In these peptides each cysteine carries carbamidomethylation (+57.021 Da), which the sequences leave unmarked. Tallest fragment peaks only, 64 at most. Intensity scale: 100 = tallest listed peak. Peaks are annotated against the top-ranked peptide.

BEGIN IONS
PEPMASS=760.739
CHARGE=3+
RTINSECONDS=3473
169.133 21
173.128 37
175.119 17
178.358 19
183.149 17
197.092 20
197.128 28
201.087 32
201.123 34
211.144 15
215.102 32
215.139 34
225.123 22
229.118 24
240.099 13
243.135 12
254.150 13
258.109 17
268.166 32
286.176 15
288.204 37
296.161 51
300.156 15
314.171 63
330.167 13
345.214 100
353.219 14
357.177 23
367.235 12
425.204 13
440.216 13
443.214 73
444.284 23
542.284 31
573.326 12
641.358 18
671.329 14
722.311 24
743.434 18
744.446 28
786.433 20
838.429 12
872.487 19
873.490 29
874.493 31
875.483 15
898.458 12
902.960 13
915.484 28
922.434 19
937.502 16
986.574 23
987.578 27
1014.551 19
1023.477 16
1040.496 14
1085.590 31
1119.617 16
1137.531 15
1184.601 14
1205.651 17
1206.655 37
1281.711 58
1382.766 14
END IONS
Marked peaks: y3 (345.21), b4 (443.21), b3 (314.17), y12 (1281.71), b3-H2O (296.16), internal-TV-CO (173.13), internal-TV (201.12), b2 (215.10), internal-PVA (268.17), b5 (542.28), y10 (1085.59), internal-PV (197.13), y8 (915.48), internal-VE (229.12), internal-VEQ (357.18), y4 (444.28), internal-PV-CO (169.13), y7 (786.43), b2-H2O (197.09), y9 (1014.55), y12++ (641.36), internal-EQ (258.11), internal-AVE (300.16), a3 (286.18), b6 (671.33), y13 (1382.77), internal-EQ-H2O (240.10), internal-TVE (330.17), b4-H2O (425.20), y5 (573.33), b8 (898.46), internal-PVAV (367.24)
Rank 1: [+42.0106]-ATVEVEQVTPVAVENVEVPTK, near certain
Mods: acetylation on the N-terminus
Molecular formula: C100H166N24O36
Monoisotopic mass: 2279.1897 Da
Intensity explained: 59%
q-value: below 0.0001
Precursor neutral mass: 2279.195 Da
Residues the ladder does not order: A1-T2, Q7-V8, P10-V11, N15-V16, P19-K21

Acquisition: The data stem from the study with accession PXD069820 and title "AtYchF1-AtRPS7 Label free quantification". The origin of the sample is Arabidopsis thaliana. Total protein from 11-day-old whole seedlings, chloroform-methanol precipitation, urea lysis, DTT/iodoacetamide, overnight tryptic digestion, C18 desalting; label-free LC-MS/MS on an Orbitrap Fusion Lumos. Sample conditions: material: whole seedlings; time: 11 days old. Proteins were subjected to digestion with trypsin. Acquisition details: instrument Orbitrap Fusion Lumos, fragmentation HCD.